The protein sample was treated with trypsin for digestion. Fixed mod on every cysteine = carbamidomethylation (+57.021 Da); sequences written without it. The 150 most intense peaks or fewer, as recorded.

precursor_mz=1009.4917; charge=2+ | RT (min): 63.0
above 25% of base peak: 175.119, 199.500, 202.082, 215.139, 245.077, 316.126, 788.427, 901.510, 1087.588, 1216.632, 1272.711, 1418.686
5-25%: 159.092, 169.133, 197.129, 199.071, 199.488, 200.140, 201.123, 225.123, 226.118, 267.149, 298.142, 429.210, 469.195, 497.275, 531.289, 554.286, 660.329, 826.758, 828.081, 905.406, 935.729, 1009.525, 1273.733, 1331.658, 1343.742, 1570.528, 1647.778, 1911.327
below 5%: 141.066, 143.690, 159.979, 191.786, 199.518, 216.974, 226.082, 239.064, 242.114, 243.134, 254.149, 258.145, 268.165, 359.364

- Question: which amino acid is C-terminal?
  Residue: arginine (R).

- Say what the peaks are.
  175.119 = y1; 531.289 = y4; 660.329 = y5; 788.427 = y6; 901.510 = y7; 1087.588 = y8; 1216.632 = y9; 1331.658 = y10; 1418.686 = y11; 243.134 = b2; 225.123 = b2-18; 469.195 = b4-18; 215.139 = a2; 201.123 = int. LS; 245.077 = int. ED; 258.145 = int. KE; 429.210 = int. EWL; 159.092 = immonium W

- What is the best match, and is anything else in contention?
  1. ELEDLSDEWLKENLER [high]